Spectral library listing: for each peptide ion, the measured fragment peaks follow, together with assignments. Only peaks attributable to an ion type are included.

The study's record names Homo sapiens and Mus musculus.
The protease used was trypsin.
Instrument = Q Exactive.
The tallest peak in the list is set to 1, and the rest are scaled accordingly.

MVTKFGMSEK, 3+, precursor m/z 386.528
84.0448; 0.169 <Imm-E-H2O>
84.0811; 0.904 <Imm-K-NH3>
102.0551; 0.171 <Imm-E>
104.0529; 0.430 <Imm-M>
120.0806; 0.205 <Imm-F>
129.1021; 1.000 <y1-H2O>
130.0860; 0.122 <y1-NH3>
147.1125; 0.183 <y1>
203.1201; 0.187 <a2>
363.1889; 0.049 <y3>
413.7092; 0.048 <y7^2+>
464.2326; 0.041 <y8^2+>
551.2469; 0.094 <y5>
698.3171; 0.219 <y6>
826.4072; 0.037 <y7>
927.4543; 0.041 <y8>
Match probability: 99%

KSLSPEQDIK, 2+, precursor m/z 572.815
84.0449; 0.044 <Imm-E-H2O>
84.0811; 0.831 <Imm-K-NH3>
86.0970; 0.203 <Imm-L/I>
101.1073; 0.081 <a1>
102.0552; 0.075 <Imm-E>
129.1021; 1.000 <y1-H2O>
130.0862; 0.116 <y1-NH3>
147.1124; 0.269 <y1>
260.1966; 0.216 <y2>
398.2374; 0.061 <b4-H2O>
416.2527; 0.049 <b4>
470.1865; 0.125 <PEQD internal>
564.3051; 0.077 <p-NH3^2+>
729.3741; 0.188 <y6>
816.4128; 0.127 <y7>
885.4280; 0.143 <b8>
929.4859; 0.153 <y8>
1016.5175; 0.281 <y9>
Match probability: 99%